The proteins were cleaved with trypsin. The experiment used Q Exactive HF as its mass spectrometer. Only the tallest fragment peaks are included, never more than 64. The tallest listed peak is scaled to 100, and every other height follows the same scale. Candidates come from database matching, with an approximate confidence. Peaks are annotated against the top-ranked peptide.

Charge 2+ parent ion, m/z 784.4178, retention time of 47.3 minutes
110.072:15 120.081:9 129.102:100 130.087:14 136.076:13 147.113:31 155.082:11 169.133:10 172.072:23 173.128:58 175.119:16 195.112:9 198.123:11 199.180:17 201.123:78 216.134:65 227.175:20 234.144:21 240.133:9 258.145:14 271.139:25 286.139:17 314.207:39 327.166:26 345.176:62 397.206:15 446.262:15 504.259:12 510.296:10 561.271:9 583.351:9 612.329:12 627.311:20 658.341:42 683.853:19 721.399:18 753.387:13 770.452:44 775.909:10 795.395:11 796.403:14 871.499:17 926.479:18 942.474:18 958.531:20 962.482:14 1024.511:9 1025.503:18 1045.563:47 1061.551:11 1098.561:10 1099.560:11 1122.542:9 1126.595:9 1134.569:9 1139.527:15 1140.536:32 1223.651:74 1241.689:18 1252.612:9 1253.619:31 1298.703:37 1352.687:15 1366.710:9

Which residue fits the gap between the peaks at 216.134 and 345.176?
They sit 129.042 apart, and that matches glutamate (E) (residue mass 129.043).

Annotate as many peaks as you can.
129.102 (y1-H2O); 130.087 (y1-NH3); 136.076 (imm. Y); 147.113 (y1); 198.123 (b2-H2O); 216.134 (b2); 234.144 (y2); 314.207 (internal SIL); 327.166 (b3-H2O); 345.176 (b3); 397.206 (y3); 510.296 (y4); 612.329 (y11^2); 926.479 (y8); 1126.595 (y10); 1223.651 (y11); 1352.687 (y12)

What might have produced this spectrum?
SKEPSLSESILYSK [very strong]

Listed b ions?
b2 and b3.

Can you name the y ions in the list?
y1, y2, y3, y4, y8, y10, y11 and y12.